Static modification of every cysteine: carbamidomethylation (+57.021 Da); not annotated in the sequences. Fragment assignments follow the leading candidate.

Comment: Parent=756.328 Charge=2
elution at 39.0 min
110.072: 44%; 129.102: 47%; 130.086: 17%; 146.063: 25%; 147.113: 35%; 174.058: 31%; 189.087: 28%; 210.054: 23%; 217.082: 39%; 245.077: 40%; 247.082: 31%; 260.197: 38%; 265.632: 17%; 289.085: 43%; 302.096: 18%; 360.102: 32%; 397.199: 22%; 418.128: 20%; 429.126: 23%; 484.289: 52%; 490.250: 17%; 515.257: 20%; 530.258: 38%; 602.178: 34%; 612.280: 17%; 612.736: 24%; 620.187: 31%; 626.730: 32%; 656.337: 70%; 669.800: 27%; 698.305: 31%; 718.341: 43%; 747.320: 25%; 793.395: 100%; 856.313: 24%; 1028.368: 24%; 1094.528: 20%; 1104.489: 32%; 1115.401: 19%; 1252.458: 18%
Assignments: immonium H = 110.072; y1-H2O+ = 129.102; y1-NH3+ = 130.086; a1+ = 146.063; y1+ = 147.113; b1+ = 174.058; int DE-CO = 217.082; int DE = 245.077; y2+ = 260.197; b2+ = 289.085; int DED = 360.102; y7++ = 397.199; b3+ = 418.128; y4+ = 484.289; y9++ = 490.250; b5-H2O+ = 602.178; y11++ = 612.280; b5+ = 620.187; b11++ = 626.730; y6+ = 656.337; y12++ = 669.800; prec-H2O++ = 747.320; y7+ = 793.395; b7+ = 856.313; b9+ = 1028.368; y10+ = 1094.528; b10+ = 1115.401; b11+ = 1252.458
Top candidate: [+42.0106]-MDEDSVHGDSHLK (prob. 0.99)
Intensity explained: 74% | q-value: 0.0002 | Observed mass: 1510.641 Da | Residues whose order the peaks leave open: G8-D9

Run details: Source species: Arabidopsis thaliana. Tissues homogenized, trypsin digested; full proteome fractionated by hydrophilic strong anion exchange (24 fractions), phosphopeptides IMAC-enriched and basic RP fractionated; native SEC (Superose 6, 80 fractions); DDA on Q Exactive HF. Sample details: strain: Columbia-0; genotype: wild type. Proteins were subjected to digestion with trypsin. Spectra from Q Exactive HF, fragmentation method HCD.